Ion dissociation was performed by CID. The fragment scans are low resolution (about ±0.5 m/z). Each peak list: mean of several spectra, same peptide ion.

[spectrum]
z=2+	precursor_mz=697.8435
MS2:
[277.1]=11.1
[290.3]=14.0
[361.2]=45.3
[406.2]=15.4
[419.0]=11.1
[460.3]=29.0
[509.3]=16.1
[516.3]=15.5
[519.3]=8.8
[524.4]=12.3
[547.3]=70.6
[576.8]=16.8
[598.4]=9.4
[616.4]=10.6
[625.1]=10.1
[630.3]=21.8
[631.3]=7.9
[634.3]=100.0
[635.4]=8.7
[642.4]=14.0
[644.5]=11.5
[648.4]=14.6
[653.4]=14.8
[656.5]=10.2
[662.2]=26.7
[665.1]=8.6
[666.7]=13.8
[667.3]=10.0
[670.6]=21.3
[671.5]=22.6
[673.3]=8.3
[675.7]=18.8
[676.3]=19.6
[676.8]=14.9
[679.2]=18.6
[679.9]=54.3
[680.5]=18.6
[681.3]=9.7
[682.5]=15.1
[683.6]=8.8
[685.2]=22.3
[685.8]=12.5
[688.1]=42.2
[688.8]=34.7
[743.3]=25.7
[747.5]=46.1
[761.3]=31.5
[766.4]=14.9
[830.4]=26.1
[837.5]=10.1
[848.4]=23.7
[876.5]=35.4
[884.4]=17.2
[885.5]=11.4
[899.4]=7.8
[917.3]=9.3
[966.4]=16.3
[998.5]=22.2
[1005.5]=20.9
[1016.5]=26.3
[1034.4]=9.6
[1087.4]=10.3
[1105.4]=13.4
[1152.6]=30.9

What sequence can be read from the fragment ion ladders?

The precursor sits at m/z 697.8435 with charge 2+, so the neutral mass is 1393.672 Da.

y series, read from the C-terminus, beginning at water plus a proton (19.018):
y2 290.3: +271.3 = possibly D + R (order not shown)
y3 361.2: +70.9 = A
y4 460.3: +99.1 = V
y5 547.3: +87.0 = S
y6 634.3: +87.0 = S
y7 747.5: +113.2 = L/I
y8 876.5: +129.0 = E
y9 1005.5: +129.0 = E
y10 1152.6: +147.1 = F
Going from the last y ion to the whole peptide (MH+): 242.1 = possibly E + L/I, or K/Q + N (order not shown)

The b series goes from the N-terminus, and its starting value is a proton (1.007):
b? 519.3: +518.3 = a gap that this step does not resolve
b? 648.4: +129.1 = E
b? 761.3: +112.9 = L/I
b? 848.4: +87.1 = S

From these steps alone: <242.1>FEELSSVA<271.3>. L = Leu or Ile.

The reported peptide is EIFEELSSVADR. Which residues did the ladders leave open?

242.1 = EI (calculated 242.127)
271.3 = DR (calculated 271.128)
Peptide mass: 1393.673 Da (calculated).

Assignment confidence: almost certain
Interpreted peaks: 634.3 -> y6, 547.3 -> y5, 747.5 -> y7, 361.2 -> y3, 876.5 -> y8, 688.8 -> precursor-H2O++, 761.3 -> b6, 1152.6 -> y10, 460.3 -> y4, 1016.5 -> b9-H2O, 830.4 -> b7-H2O, 743.3 -> b6-H2O, 848.4 -> b7, 630.3 -> b5-H2O, 1005.5 -> y9, 576.8 -> y10++, 648.4 -> b5, 290.3 -> y2, 519.3 -> b4, 635.4 -> y6 iso1